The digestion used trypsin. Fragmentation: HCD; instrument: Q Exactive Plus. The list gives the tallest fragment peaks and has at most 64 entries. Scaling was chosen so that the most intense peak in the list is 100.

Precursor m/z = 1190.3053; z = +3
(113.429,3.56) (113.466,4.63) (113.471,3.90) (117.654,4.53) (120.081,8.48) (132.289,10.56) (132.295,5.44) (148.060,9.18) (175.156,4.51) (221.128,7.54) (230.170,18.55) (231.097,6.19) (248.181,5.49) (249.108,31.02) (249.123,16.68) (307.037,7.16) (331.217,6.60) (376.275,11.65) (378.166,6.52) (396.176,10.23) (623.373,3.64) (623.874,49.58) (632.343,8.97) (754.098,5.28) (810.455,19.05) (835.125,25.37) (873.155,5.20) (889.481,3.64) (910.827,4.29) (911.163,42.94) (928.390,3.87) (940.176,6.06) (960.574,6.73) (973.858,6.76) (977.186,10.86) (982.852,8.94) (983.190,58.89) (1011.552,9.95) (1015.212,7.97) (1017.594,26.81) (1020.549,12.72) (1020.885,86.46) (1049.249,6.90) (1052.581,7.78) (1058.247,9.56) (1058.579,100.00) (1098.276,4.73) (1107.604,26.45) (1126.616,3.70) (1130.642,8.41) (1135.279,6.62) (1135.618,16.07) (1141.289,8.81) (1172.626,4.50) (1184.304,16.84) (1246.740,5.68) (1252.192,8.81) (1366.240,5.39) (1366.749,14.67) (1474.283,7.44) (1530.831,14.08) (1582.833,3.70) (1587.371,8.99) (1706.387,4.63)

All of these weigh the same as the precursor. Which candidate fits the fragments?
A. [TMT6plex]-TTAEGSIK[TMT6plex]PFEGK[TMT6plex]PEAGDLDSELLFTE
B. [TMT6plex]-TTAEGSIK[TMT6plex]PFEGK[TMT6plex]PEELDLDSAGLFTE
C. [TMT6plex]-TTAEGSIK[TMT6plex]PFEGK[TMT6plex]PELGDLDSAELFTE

A, which is [TMT6plex]-TTAEGSIK[TMT6plex]PFEGK[TMT6plex]PEAGDLDSELLFTE.

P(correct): 99%
Peaks accounted for:
imm. F: 120.081
y1: 148.060
whole tag: 230.170
y2-H2O: 231.097
y2: 249.108
b1: 331.217
y3-H2O: 378.166
y3: 396.176
b8 2+: 623.874
b4: 632.343
b11 2+: 810.455
b7: 889.481
b13 2+: 1017.594
b15 2+: 1130.642
parent-H2O 3+: 1184.304
b8: 1246.740
b18 2+: 1252.192
b20 2+: 1366.240
b20 2+ iso1: 1366.749
b22 2+: 1474.283
b23 2+: 1530.831
b24 2+: 1587.371